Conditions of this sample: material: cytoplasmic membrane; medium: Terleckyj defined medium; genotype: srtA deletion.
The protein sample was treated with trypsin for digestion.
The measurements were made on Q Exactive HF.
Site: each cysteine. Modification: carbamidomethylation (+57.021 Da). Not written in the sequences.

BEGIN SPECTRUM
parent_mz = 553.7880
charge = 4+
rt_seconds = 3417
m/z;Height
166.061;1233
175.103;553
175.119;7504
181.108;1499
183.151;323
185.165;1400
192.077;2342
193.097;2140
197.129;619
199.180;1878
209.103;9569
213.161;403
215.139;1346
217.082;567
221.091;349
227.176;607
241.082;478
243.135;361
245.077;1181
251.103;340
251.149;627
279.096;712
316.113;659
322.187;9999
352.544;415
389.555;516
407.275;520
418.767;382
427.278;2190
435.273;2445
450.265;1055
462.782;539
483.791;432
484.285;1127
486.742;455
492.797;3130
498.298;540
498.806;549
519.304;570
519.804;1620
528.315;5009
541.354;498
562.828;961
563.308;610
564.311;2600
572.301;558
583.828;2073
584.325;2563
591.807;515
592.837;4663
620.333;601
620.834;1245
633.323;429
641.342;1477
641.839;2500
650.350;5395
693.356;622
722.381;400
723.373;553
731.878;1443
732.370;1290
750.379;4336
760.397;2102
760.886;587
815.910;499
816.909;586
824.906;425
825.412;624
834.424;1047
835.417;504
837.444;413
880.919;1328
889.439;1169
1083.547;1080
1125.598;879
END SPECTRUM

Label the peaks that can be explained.
y1+ = 175.12, a2+ = 181.11, int. GY-CO = 193.10, int. LI-CO = 199.18, b2+ = 209.10, int. IE-CO = 215.14, int. DE-CO = 217.08, int. GY = 221.09, int. LI = 227.18, int. IE = 243.14, int. DE = 245.08, int. YD-CO = 251.10, int. HL = 251.15, int. YD = 279.10, int. EEG = 316.11, b3+ = 322.19, y9+++ = 352.54, a4+ = 407.28, y7-NH3++ = 418.77, y7++ = 427.28, b4+ = 435.27, y8-NH3++ = 484.29, y8++ = 492.80, y9-NH3++ = 519.80, y9++ = 528.32, y4+ = 541.35, b5+ = 564.31, y10-H2O++ = 583.83, y10-NH3++ = 584.33, y10++ = 592.84, y11-H2O++ = 641.34, y11-NH3++ = 641.84, y11++ = 650.35, b6+ = 693.36, a7+ = 722.38, y12-NH3++ = 723.37, y12++ = 731.88, b7-H2O+ = 732.37, b7+ = 750.38, y13++ = 760.40, y14-H2O++ = 815.91, y14++ = 824.91, y14++ isotope = 825.41, y15-NH3++ = 880.92, y15++ = 889.44

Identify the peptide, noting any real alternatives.
AHLIEEGYDEAMGVRPLRR
Match confidence: 99%

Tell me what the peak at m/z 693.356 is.
m/z 693.356 is identified as b6+, representing the first 6 residues (AHLIEE), charge 1+.

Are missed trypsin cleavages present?
Cleavage did not occur after R18; the total is 1.

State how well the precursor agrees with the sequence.
The calculated m/z comes out at 553.7877, for an error of +0.5 ppm.